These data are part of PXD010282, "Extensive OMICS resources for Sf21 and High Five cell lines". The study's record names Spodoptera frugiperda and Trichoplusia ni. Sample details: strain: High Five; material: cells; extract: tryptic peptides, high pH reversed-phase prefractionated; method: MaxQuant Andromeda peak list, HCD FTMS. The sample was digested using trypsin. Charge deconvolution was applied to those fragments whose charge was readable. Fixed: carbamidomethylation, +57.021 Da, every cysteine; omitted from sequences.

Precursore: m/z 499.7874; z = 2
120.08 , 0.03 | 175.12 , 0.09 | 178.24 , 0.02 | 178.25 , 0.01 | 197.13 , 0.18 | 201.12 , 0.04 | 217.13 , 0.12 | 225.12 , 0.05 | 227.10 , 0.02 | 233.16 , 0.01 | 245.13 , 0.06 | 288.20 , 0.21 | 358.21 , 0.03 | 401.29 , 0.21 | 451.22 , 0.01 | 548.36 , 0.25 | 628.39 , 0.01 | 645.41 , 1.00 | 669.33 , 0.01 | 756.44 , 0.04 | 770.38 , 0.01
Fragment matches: y1 (175.12), y2 (288.20), y3 (401.29), y4 (548.36), y5 (645.41), b2 (225.12), b4 (451.22), y6-18 (756.44), a2 (197.13), internal-PF-28 (217.13), internal-EP (227.10), internal-PF (245.13), internal-PFI (358.21), imm(F) (120.08)
Best hit: (pyro)-QLEPFILR [99%]
Theoretical neutral mass: 997.5597 Da
Share of listed intensity explained: 95%
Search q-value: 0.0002
Observed mass: 997.560 Da
Residues whose order the peaks leave open: Q1-L2